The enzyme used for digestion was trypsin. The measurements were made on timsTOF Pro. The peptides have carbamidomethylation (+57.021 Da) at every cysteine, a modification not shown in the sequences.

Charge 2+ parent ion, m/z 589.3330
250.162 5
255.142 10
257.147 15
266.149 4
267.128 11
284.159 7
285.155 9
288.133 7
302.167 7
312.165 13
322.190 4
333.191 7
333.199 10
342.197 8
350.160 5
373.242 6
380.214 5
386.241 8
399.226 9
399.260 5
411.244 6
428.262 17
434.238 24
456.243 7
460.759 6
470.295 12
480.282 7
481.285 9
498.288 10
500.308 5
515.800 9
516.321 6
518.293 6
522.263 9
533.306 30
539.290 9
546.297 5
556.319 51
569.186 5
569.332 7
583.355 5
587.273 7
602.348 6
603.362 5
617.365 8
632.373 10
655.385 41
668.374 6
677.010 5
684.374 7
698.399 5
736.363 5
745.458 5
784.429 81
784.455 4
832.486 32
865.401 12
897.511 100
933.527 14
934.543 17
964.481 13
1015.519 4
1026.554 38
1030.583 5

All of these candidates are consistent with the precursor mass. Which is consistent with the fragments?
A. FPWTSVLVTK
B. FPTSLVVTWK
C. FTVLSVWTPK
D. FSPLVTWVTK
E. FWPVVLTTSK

Pick B, FPTSLVVTWK.

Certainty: near certain
Peaks accounted for: 333.191 (y2) | 434.238 (y3) | 515.800 (y9²⁺) | 518.293 (a5) | 533.306 (y4) | 546.297 (b5) | 632.373 (y5) | 745.458 (y6) | 832.486 (y7) | 933.527 (y8) | 1030.583 (y9)